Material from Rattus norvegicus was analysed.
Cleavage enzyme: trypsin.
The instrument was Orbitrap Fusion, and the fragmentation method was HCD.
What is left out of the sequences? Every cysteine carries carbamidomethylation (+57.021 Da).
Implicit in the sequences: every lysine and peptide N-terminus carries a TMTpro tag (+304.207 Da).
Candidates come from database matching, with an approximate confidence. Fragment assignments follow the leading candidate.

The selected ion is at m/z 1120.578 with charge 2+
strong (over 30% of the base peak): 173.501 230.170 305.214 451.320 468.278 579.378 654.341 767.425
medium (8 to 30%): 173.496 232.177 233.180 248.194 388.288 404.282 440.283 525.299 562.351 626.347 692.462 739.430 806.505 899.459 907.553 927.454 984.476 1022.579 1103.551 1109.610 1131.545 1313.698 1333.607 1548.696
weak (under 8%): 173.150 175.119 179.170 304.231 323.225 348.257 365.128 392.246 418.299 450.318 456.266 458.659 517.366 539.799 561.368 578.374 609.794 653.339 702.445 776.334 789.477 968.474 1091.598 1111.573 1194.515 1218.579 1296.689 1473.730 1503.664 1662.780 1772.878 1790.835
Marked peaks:
m/z 305.214: whole tag
m/z 365.128: internal CGF
m/z 440.283: a_1
m/z 451.320: y_1
m/z 468.278: b_1
m/z 525.299: b_2
m/z 561.368: y_2-H2O
m/z 562.351: y_2-NH3
m/z 579.378: y_2
m/z 626.347: a_3
m/z 654.341: b_3
m/z 692.462: y_3
m/z 739.430: a_4
m/z 767.425: b_4
m/z 789.477: y_4-NH3
m/z 806.505: y_4
m/z 899.459: a_5
m/z 907.553: y_5
m/z 927.454: b_5
m/z 984.476: b_6
m/z 1022.579: y_6
m/z 1091.598: y_7-H2O
m/z 1103.551: a_7
m/z 1109.610: y_7
m/z 1111.573: parent-H2O++
m/z 1131.545: b_7
m/z 1218.579: b_8
m/z 1313.698: y_9
m/z 1333.607: b_9
m/z 1473.730: y_10
m/z 1548.696: b_11
m/z 1772.878: y_13
Candidate: YGEICGFSDTNLQK
Conf.: 99%
Formula: C86[13C]14H156N20[15N]4O31S
Monoisotopic mass: 2239.1440 Da
Backbone bonds with an ion: 13 of 13
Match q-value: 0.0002
From protein: NLR family member X1 (Nlrx1, Q5FVQ8)
Location: 304-317
Taxon: Rattus norvegicus
Stretches of unproven order: none